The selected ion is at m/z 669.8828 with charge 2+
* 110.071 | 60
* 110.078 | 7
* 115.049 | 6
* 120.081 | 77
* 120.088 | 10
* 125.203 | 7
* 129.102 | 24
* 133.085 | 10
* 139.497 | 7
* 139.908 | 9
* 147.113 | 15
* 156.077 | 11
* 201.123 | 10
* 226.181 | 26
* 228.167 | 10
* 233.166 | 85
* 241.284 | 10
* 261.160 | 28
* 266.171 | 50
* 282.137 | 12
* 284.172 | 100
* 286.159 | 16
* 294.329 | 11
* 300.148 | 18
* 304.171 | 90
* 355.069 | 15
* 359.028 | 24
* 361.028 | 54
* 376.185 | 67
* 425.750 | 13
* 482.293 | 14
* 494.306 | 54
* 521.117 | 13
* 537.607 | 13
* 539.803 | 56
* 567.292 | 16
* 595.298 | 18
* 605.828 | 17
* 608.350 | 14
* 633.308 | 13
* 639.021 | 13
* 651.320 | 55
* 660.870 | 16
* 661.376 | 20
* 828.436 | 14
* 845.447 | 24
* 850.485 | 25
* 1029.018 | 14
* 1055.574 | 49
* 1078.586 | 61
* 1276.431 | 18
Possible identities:
1. FLDLNKNPIHK (prob. 99%)
Elemental formula: C62H99N17O16 | Error: +4.1 ppm | Bond coverage: 7 of 10 | Protein match: Leucine-rich repeat neuronal protein 1 (LRRN1, Q6UXK5) | Residues: 267-277 | Protein's organism: Homo sapiens | Residues the ladder does not order: F1-L2, N5-K6, P8-I9
Fragment assignments: y2 = 284.172 | a2 = 233.166 | immonium F = 120.081 | b3 = 376.185 | y9 = 1078.586 | immonium H = 110.071 | y9^2+ = 539.803 | y4 = 494.306 | b9 = 1055.574 | b2 = 261.160 | y7 = 850.485 | y1-18 = 129.102 | b7 = 845.447 | precursor-17^2+ = 661.376 | precursor-18^2+ = 660.870 | y1 = 147.113 | y8^2+ = 482.293 | y5 = 608.350 | b7-17 = 828.436 | y7^2+ = 425.750

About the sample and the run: The analysed material came from Homo sapiens. The digesting enzyme was trypsin. Peptides were fragmented with HCD.